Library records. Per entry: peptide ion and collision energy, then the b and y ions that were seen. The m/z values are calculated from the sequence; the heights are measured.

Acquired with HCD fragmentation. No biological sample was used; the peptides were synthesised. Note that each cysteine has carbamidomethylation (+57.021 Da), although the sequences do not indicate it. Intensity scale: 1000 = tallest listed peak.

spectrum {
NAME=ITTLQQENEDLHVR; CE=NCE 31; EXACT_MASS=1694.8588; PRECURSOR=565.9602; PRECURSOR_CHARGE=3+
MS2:
175.119   241 y1
206.127   96 y3²⁺
215.139   1000 b2
262.669   48 y4²⁺
274.187   253 y2
316.187   60 b3
320.182   36 y5²⁺
411.246   482 y3
441.725   108 y7²⁺
506.246   96 y8²⁺
524.330   313 y4
570.276   205 y9²⁺
634.305   277 y10²⁺
639.357   349 y5
690.847   313 y11²⁺
741.371   410 y12²⁺
768.400   349 y6
791.895   241 y13²⁺
882.443   650 y7
1011.485   410 y8
1139.544   422 y9
1267.603   145 y10
}

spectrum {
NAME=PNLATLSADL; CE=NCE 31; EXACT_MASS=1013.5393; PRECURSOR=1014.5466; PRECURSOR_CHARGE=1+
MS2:
212.103   860 b2
247.129   70 y2
325.187   1000 b3
396.224   440 b4
497.272   290 b5
518.282   60 y5
610.356   190 b6
619.330   130 y6
697.388   60 b7
883.452   130 b9
}

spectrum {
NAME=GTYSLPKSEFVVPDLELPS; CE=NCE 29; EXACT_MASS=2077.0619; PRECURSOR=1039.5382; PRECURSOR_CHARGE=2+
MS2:
203.103   1000 y2
316.187   160 y3
522.256   20 b5
555.777   20 b10²⁺
605.311   80 b11²⁺
654.845   70 b12²⁺
760.885   10 b14²⁺
770.393   240 y7
817.427   30 b15²⁺
834.436   20 b8
869.461   40 y8
881.949   40 b16²⁺
963.478   40 b9
987.017   20 b18²⁺
1011.028   20 y18²⁺
1110.547   50 b10
1209.615   160 b11
1308.683   680 b12
1520.763   30 b14
1556.821   20 y14
1633.847   20 b15
1762.890   40 b16
1875.974   80 b17
}

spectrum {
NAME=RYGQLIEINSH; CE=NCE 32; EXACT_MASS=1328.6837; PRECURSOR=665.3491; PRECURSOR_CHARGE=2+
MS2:
156.077   1000 y1
243.109   360 y2
357.152   200 y3
366.214   40 b6²⁺
430.735   30 b7²⁺
470.236   100 y4
505.252   50 b4
587.814   40 b10²⁺
599.278   70 y5
618.336   160 b5
731.420   200 b6
860.462   620 b7
973.547   210 b8
1087.589   340 b9
1174.621   230 b10
}

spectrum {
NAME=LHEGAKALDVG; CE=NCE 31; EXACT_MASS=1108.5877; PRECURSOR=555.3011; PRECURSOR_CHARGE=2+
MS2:
175.108   140 y2
251.150   1000 b2
290.135   30 y3
354.195   50 b7²⁺
380.193   290 b3
403.219   30 y4
410.737   100 b8²⁺
437.214   20 b4
468.251   450 b9²⁺
474.256   20 y5
498.759   800 y10²⁺
508.251   70 b5
517.785   370 b10²⁺
602.351   50 y6
636.346   50 b6
673.388   20 y7
707.383   80 b7
730.409   190 y8
820.468   80 b8
859.452   430 y9
935.495   140 b9
}

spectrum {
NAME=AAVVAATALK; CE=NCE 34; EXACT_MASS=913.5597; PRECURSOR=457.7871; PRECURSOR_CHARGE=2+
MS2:
143.081   400 b2
147.113   170 y1
242.150   500 b3
260.197   160 y2
331.234   130 y3
337.216   30 y7²⁺
341.218   70 b4
432.282   150 y4
503.319   260 y5
574.356   1000 y6
673.424   900 y7
772.493   250 y8
843.530   40 y9
}

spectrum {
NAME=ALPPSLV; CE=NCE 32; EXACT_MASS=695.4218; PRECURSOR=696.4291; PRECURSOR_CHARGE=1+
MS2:
118.086   30 y1
185.128   90 b2
231.170   140 y2
282.181   800 b3
318.202   70 y3
379.234   70 b4
415.255   1000 y4
466.266   90 b5
512.308   330 y5
579.350   100 b6
625.392   10 y6
}